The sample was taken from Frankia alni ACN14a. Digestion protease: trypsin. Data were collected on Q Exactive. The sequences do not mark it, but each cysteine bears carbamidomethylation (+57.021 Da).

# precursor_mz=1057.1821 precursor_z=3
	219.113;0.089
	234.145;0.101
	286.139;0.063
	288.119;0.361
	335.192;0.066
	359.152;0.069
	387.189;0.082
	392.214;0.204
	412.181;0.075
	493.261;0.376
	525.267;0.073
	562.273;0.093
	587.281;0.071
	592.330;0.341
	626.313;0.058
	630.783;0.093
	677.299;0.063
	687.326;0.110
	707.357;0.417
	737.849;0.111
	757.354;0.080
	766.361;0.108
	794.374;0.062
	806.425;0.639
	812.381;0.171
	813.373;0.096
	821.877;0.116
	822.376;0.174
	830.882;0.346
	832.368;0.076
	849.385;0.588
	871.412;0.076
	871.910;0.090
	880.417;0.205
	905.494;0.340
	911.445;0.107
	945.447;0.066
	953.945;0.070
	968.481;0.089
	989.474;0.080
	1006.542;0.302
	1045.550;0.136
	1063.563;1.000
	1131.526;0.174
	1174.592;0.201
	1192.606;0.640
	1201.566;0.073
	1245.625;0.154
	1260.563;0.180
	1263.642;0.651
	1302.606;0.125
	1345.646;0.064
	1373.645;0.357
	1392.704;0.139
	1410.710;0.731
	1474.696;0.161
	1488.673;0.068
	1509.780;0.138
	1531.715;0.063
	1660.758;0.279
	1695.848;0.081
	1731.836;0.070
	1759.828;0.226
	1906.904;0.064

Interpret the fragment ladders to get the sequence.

Precursor (3+) at m/z 1057.1821: neutral mass 3168.524 Da.

y ladder (C-terminus first), start = water + proton (19.018):
y2 234.145: +215.127 = a gap that may be K + S (this step gives no order)
y3 335.192: +101.047 = T
y4 392.214: +57.022 = G
y5 493.261: +101.047 = T
y6 592.330: +99.069 = V
y7 707.357: +115.027 = D
y8 806.425: +99.068 = V
y9 905.494: +99.069 = V
y10 1006.542: +101.048 = T
y11 1063.563: +57.021 = G
y12 1192.606: +129.043 = E
y13 1263.642: +71.036 = A
y14 1410.710: +147.068 = F
y15 1509.780: +99.070 = V
y 1695.848: +186.068 = a gap that may be W, or A + D, or E + G (this step gives no order)
From the last y ion up to MH+: 1473.68 = an unassigned stretch

Here is the b series, read from the N-terminus and starting from a proton (1.007):
b 288.119: +287.112 = a gap that may be T + W (this step gives no order)
b 359.152: +71.033 = A
b 849.385: +490.233 = an unassigned stretch
b 1131.526: +282.141 = an unassigned stretch
b 1260.563: +129.037 = E
b 1373.645: +113.082 = L/I
b 1474.696: +101.051 = T
b 1531.715: +57.019 = G
b 1660.758: +129.043 = E
b 1759.828: +99.070 = V
b 1906.904: +147.076 = F

Combined: [287.112 Da]A[490.233 Da][282.141 Da]ELTGEVFAEGTVVDVTGT[215.127 Da]. These steps give only the mass of each gap. L is written for L/I.

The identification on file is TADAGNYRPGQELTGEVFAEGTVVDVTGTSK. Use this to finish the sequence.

- TAD: calculated 287.112, observed 287.112
- GNYR: calculated 490.229, observed 490.233
- PGQ: calculated 282.133, observed 282.141
- SK: calculated 215.127, observed 215.127
Its calculated mass is 3168.521 Da, and the precursor gives 3168.524.

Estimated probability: 99%
Peaks accounted for: y2 = 234.145, y3 = 335.192, y4 = 392.214, y5 = 493.261, y6 = 592.330, y7 = 707.357, y8 = 806.425, y9 = 905.494, y10 = 1006.542, y11 = 1063.563, y12 = 1192.606, y13 = 1263.642, y14 = 1410.710, y15 = 1509.780, y17 = 1695.848, b3 = 288.119, b4 = 359.152, b8 = 849.385, b11 = 1131.526, b12 = 1260.563, b12++ = 630.783, b13 = 1373.645, b13++ = 687.326, b14 = 1474.696, b14++ = 737.849, b15 = 1531.715, b15++ = 766.361, b16 = 1660.758, b16++ = 830.882, b17 = 1759.828, b17++ = 880.417, b18 = 1906.904, b18++ = 953.945, b19++ = 989.474, y11-H2O = 1045.550, y12-H2O = 1174.592, y13-H2O = 1245.625, y14-H2O = 1392.704, b15-H2O++ = 757.354, b16-H2O++ = 821.877, b16-NH3++ = 822.376, b17-H2O++ = 871.412, b17-NH3++ = 871.910, a13 = 1345.646, a17 = 1731.836, int. FA = 219.113, int. GEV = 286.139, int. TGEV = 387.189, int. PGQE = 412.181, int. PGQEL = 525.267, int. PGQELT = 626.313